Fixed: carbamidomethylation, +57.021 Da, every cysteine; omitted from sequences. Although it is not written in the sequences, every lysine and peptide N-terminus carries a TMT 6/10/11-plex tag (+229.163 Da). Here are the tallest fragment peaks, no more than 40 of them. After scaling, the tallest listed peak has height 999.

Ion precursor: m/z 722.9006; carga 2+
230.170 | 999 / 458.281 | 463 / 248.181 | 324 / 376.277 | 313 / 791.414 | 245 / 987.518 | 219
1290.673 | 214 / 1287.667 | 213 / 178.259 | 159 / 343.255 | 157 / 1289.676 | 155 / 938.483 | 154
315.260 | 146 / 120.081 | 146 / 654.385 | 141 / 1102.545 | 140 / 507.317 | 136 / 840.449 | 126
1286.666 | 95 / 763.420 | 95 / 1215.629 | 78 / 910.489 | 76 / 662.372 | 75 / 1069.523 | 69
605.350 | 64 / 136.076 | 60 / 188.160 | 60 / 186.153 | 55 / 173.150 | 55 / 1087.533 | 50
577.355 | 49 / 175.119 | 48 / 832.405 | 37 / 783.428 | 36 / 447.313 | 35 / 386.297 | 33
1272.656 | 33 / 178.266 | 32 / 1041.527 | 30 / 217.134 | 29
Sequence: LDFGEFMK
Match probability: 99%
Elemental formula: C62[13C]8H107N11[15N]2O17S
Mass error: +2.0 ppm
Matched intensity: 69%
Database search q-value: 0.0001
Observed mass: 1443.787 Da
Residues the ladder does not order: none
Ions assigned: intact tag 230.170; b2 458.281; y1 376.277; b5 791.414; y6 987.518; b1 343.255; b6 938.483; a1 315.260; imm F 120.081; y3 654.385; y7 1102.545; y2 507.317; y5 840.449; a5 763.420; a6 910.489; b4 662.372; b7 1069.523; b3 605.350; a3 577.355; y4 783.428; a7 1041.527

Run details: This one is from Cricetulus griseus. The sample: tmt channels: CHO-K1-IgG cells, CHL-YN-IgG cells, lung tissue (triplicates); fraction: 24. Protein digestion was performed with trypsin. Spectra were acquired by HCD fragmentation; the instrument was Orbitrap Fusion Lumos.